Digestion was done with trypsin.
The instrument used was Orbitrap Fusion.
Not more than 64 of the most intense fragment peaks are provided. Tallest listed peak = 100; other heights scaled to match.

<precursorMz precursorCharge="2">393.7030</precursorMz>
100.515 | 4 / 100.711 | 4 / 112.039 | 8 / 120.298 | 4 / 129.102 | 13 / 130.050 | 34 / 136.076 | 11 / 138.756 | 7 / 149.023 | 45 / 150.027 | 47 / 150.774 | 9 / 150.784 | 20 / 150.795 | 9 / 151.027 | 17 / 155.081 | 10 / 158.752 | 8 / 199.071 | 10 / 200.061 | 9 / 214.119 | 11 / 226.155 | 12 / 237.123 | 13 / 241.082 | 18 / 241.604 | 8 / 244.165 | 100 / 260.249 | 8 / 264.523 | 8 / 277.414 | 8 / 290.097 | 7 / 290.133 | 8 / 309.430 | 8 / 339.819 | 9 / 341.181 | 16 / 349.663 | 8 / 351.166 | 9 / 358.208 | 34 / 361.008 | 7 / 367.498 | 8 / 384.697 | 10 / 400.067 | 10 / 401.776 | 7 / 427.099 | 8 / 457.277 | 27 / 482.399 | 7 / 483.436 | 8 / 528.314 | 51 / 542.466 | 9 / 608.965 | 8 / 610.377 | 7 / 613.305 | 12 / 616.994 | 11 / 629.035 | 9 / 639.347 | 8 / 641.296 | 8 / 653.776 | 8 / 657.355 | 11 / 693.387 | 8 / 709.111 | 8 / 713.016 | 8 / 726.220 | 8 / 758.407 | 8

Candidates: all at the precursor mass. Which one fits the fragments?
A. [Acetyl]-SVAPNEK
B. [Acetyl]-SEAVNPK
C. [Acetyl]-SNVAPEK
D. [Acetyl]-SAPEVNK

B, peptide [Acetyl]-SEAVNPK. Compare the matched b and y ions: 2 for A, 6 for B, 2 for C and 2 for D.

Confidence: 0.99
Annotated peaks: 129.10 is y1-H2O+; 130.05 is b1+; 226.16 is y2-H2O+; 241.08 is b2-H2O+; 244.17 is y2+; 341.18 is y3-NH3+; 358.21 is y3+; 384.70 is prec-H2O++; 457.28 is y4+; 528.31 is y5+; 639.35 is y6-H2O+; 657.36 is y6+